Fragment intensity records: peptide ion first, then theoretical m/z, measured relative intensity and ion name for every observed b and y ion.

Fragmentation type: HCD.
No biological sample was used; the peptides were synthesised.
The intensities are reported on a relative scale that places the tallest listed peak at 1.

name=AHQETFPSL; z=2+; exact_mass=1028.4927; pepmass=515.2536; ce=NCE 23
132.102/0.162 (y1)
209.103/0.049 (b2)
219.134/0.049 (y2)
316.187/1.000 (y3)
337.162/0.037 (b3)
357.664/0.021 (b6²⁺)
406.190/0.112 (b7²⁺)
449.706/0.069 (b8²⁺)
463.255/0.062 (y4)
466.204/0.044 (b4)
567.252/0.138 (b5)
714.321/1.000 (b6)
811.373/0.013 (b7)
898.405/0.155 (b8)

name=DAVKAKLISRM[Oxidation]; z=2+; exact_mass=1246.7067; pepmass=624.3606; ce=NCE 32
166.053/0.613 (y1)
187.071/0.532 (b2)
286.140/0.241 (b3)
409.186/0.210 (y3)
414.235/0.114 (b4)
481.794/0.638 (y8²⁺)
485.272/0.412 (b5)
522.270/0.309 (y4)
531.329/0.317 (y9²⁺)
541.838/0.191 (b10²⁺)
566.847/0.306 (y10²⁺)
613.367/0.092 (b6)
635.354/0.513 (y5)
726.451/0.137 (b7)
763.449/0.683 (y6)
834.487/1.000 (y7)
839.535/0.130 (b8)
962.582/0.513 (y8)

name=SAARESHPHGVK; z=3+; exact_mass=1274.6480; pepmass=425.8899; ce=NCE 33
147.113/0.406 (y1)
159.076/0.112 (b2)
220.634/0.120 (y4²⁺)
269.161/0.333 (y5²⁺)
303.203/0.253 (y3)
370.178/0.212 (b7²⁺)
440.262/0.330 (y4)
487.234/0.292 (b9²⁺)
515.744/0.523 (b10²⁺)
537.314/0.344 (y5)
559.297/0.114 (y10²⁺)
602.289/0.364 (b6)
739.348/1.000 (b7)

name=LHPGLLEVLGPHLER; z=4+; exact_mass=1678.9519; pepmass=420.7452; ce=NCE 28
175.119/0.142 (y1)
251.150/0.411 (b2)
274.492/0.018 (y7³⁺)
277.656/0.175 (y4²⁺)
304.162/0.056 (y2)
316.200/0.064 (b6²⁺)
326.182/0.363 (y5²⁺)
354.693/0.849 (y6²⁺)
380.721/0.057 (b7²⁺)
388.224/0.022 (y10³⁺)
405.224/0.143 (b4)
411.235/1.000 (y7²⁺)
417.246/0.140 (y3)
430.255/0.026 (b8²⁺)
460.769/0.461 (y8²⁺)
477.277/0.022 (y13³⁺)
518.309/0.686 (b5)
525.291/0.356 (y9²⁺)
554.305/0.130 (y4)
581.833/0.022 (y10²⁺)
631.393/0.235 (b6)
651.357/0.174 (y5)
708.379/0.453 (y6)
760.435/0.201 (b7)
821.463/0.182 (y7)
859.504/0.043 (b8)

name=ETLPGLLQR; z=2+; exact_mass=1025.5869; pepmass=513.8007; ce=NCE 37
175.119/0.076 (y1)
231.098/0.093 (b2)
303.178/0.043 (y2)
342.214/0.368 (y6²⁺)
398.756/0.006 (y7²⁺)
416.262/0.099 (y3)
529.346/0.078 (y4)
586.367/0.348 (y5)
683.420/1.000 (y6)
796.504/0.077 (y7)
897.552/0.008 (y8)

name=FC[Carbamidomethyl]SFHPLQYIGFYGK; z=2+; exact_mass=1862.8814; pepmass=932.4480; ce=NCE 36
147.113/0.287 (y1)
204.134/1.000 (y2)
308.106/0.375 (b2)
367.198/0.724 (y3)
395.138/0.335 (b3)
445.205/0.084 (b7²⁺)
509.234/0.084 (b8²⁺)
514.266/0.148 (y4)
571.287/0.540 (y5)
590.766/0.024 (b9²⁺)
679.266/0.614 (b5)
684.372/0.247 (y6)
776.318/0.064 (b6)
847.435/0.149 (y7)
889.403/0.145 (b7)
975.493/0.064 (y8)
1017.461/0.362 (b8)
1088.578/0.052 (y9)
1180.524/0.235 (b9)
1185.630/0.318 (y10)
1293.609/0.055 (b10)
1322.689/0.021 (y11)
1350.630/0.150 (b11)
1497.698/0.023 (b12)
1556.790/0.020 (y13)

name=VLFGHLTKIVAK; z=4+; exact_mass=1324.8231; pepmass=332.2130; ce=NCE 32
147.113/0.735 (y1)
159.113/0.013 (y3²⁺)
213.160/0.158 (b2)
215.655/0.017 (y4²⁺)
218.150/1.000 (y2)
279.702/0.012 (y5²⁺)
303.868/0.015 (y8³⁺)
317.218/0.550 (y3)
322.875/0.017 (y9³⁺)
330.226/0.014 (y6²⁺)
371.897/0.014 (y10³⁺)
430.302/0.261 (y4)
448.771/0.016 (b8²⁺)
455.298/0.269 (y8²⁺)
483.808/0.256 (y9²⁺)
558.397/0.101 (y5)
659.445/0.327 (y6)
772.529/0.298 (y7)
896.535/0.042 (b8)
909.588/0.011 (y8)
966.609/0.011 (y9)

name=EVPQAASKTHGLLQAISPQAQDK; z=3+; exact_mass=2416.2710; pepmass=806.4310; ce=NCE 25
147.113/0.057 (y1)
229.118/0.316 (b2)
262.140/0.111 (y2)
326.171/0.067 (b3)
390.198/0.044 (y3)
454.230/0.037 (b4)
461.235/0.074 (y4)
525.267/0.116 (b5)
525.272/0.116 (b10²⁺)
543.283/0.058 (y10²⁺)
596.304/0.036 (b6)
599.825/0.066 (y11²⁺)
610.325/0.128 (b12²⁺)
666.867/0.323 (b13²⁺)
686.347/0.516 (y6)
730.896/0.242 (b14²⁺)
753.407/0.097 (y14²⁺)
766.415/0.303 (b15²⁺)
773.379/0.824 (y7)
803.931/0.039 (y15²⁺)
822.957/0.315 (b16²⁺)
866.473/0.197 (b17²⁺)
867.979/0.091 (y16²⁺)
886.463/0.586 (y8)
911.495/0.148 (y17²⁺)
912.479/0.093 (b9)
947.013/0.384 (y18²⁺)
957.500/0.447 (y9)
979.029/0.070 (b19²⁺)
982.532/0.394 (y19²⁺)
1046.561/0.125 (y20²⁺)
1078.577/0.052 (b21²⁺)
1085.559/0.369 (y10)
1095.087/1.000 (y21²⁺)
1136.090/0.036 (b22²⁺)
1198.643/0.173 (y11)
1219.643/0.037 (b12)
1311.727/0.032 (y12)
1332.727/0.043 (b13)
1368.748/0.060 (y13)

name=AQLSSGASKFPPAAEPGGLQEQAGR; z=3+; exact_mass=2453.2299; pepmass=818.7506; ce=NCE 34
175.119/0.202 (y1)
200.103/0.789 (b2)
303.178/0.077 (y3)
313.187/0.131 (b3)
400.219/0.053 (b4)
431.236/0.102 (y4)
506.762/0.496 (y10²⁺)
560.279/0.169 (y5)
615.310/0.078 (b7)
688.337/0.152 (y6)
739.373/0.330 (y15²⁺)
801.421/0.160 (y7)
858.443/0.101 (y8)
915.464/0.304 (y9)
977.505/0.120 (b10)
1012.508/1.000 (b21²⁺)
1012.517/1.000 (y10)
1141.560/0.120 (y11)
1171.611/0.122 (b12)
1212.597/0.094 (y12)
1380.687/0.154 (y14)
1477.739/0.408 (y15)
1624.808/0.071 (y16)

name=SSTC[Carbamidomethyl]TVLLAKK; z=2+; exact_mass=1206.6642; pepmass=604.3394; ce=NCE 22
147.113/0.157 (y1)
175.071/0.105 (b2)
275.208/0.134 (y2)
276.119/0.026 (b3)
346.245/0.174 (y3)
436.150/0.037 (b4)
459.329/0.132 (y4)
466.784/0.102 (y8²⁺)
517.307/1.000 (y9²⁺)
537.197/0.022 (b5)
560.823/0.213 (y10²⁺)
572.413/0.196 (y5)
636.266/0.049 (b6)
671.481/0.129 (y6)
749.350/0.048 (b7)
772.529/0.224 (y7)
862.434/0.053 (b8)
932.560/0.231 (y8)
1033.607/0.129 (y9)
1061.566/0.022 (b10)

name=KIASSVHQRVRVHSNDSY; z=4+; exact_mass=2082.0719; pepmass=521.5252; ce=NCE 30
182.081/0.640 (y1)
242.186/0.043 (b2)
269.113/0.121 (y2)
500.295/0.022 (b13³⁺)
529.306/0.017 (b14³⁺)
567.320/0.090 (b15³⁺)
605.663/0.901 (b16³⁺)
614.638/0.072 (y16³⁺)
634.673/1.000 (b17³⁺)
652.333/0.065 (y17³⁺)
749.369/0.031 (y12²⁺)
921.454/0.023 (y16²⁺)

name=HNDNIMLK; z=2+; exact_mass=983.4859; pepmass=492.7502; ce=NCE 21
147.113/0.579 (y1)
252.109/0.348 (b2)
260.197/0.428 (y2)
297.635/0.035 (b5²⁺)
363.155/0.147 (b6²⁺)
367.136/0.126 (b3)
391.237/0.134 (y3)
419.697/0.037 (b7²⁺)
481.179/0.060 (b4)
504.321/0.035 (y4)
594.263/0.424 (b5)
618.364/0.146 (y5)
725.304/0.742 (b6)
733.391/0.371 (y6)
838.388/0.652 (b7)
847.434/1.000 (y7)

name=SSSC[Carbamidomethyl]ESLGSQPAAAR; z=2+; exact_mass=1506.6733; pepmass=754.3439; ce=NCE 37
175.071/0.075 (b2)
175.119/0.138 (y1)
246.156/0.081 (y2)
317.193/0.061 (y3)
388.230/0.032 (y4)
422.134/0.011 (b4)
485.283/0.546 (y5)
551.177/0.010 (b5)
613.342/0.112 (y6)
638.209/0.011 (b6)
700.374/0.214 (y7)
751.293/0.006 (b7)
757.395/1.000 (y8)
870.479/0.364 (y9)
957.511/0.613 (y10)
1086.554/0.270 (y11)
1246.584/0.052 (y12)
1333.616/0.025 (y13)

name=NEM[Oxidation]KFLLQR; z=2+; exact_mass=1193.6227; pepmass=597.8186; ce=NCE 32
175.119/0.247 (y1)
244.093/0.300 (b2)
303.178/0.190 (y2)
338.711/0.004 (y5²⁺)
391.128/0.129 (b3)
402.758/0.069 (y6²⁺)
416.262/0.338 (y3)
476.276/0.251 (y7²⁺)
519.223/0.021 (b4)
529.346/0.521 (y4)
540.797/0.057 (y8²⁺)
666.292/0.035 (b5)
676.414/1.000 (y5)
779.376/0.020 (b6)
804.509/0.439 (y6)
892.460/0.009 (b7)
951.544/0.095 (y7)
1020.518/0.008 (b8)
1080.587/0.006 (y8)